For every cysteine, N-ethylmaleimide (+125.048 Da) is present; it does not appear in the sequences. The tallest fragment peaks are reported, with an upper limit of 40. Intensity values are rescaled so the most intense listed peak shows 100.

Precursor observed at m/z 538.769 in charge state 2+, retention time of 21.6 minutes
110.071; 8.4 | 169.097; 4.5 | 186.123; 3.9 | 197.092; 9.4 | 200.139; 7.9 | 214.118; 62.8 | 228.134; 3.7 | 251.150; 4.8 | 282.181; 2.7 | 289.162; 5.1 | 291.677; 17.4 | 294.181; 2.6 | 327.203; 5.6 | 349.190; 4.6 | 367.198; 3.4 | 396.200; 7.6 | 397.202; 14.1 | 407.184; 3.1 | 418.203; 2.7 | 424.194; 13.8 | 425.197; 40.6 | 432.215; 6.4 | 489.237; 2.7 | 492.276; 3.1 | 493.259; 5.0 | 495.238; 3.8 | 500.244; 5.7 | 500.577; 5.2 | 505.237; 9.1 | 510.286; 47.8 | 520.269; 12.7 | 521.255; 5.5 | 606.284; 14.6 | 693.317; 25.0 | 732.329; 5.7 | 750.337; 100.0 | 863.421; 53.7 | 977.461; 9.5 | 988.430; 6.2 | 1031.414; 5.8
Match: VNIGSTSEGGR - 99%
Modifications: none
Backbone bonds with an ion: 8 of 10
Labelled peaks:
ion	m/z
a2	186.123
b2-NH3	197.092
int NI-CO	200.139
b2	214.118
int NI	228.134
y3	289.162
b3	327.203
b4-NH3	367.198
y4	418.203
y9 2+	432.215
y10 2+	489.237
y5	505.237
y6	606.284
y7	693.317
y8-H2O	732.329
y8	750.337
y9	863.421
y10	977.461

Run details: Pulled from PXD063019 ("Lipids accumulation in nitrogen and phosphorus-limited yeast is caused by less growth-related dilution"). The study covers Yarrowia lipolytica and Rhodotorula toruloides. Cryomilled cells lysed in SDS, reduced, NEM-alkylated, methanol-chloroform precipitated, UPS2 spiked, LysC/trypsin digested, medium-pH reverse-phase fractionated into 24 fractions; label-free DDA on nLC-1200 with Orbitrap Fusion Lumos, 90-min gradient. Conditions of this sample: strain: IFO0880; material: cells; method: label-free data-dependent acquisition, Orbitrap Fusion Lumos. Peptides were produced with trypsin as the protease. Fragmentation used: HCD.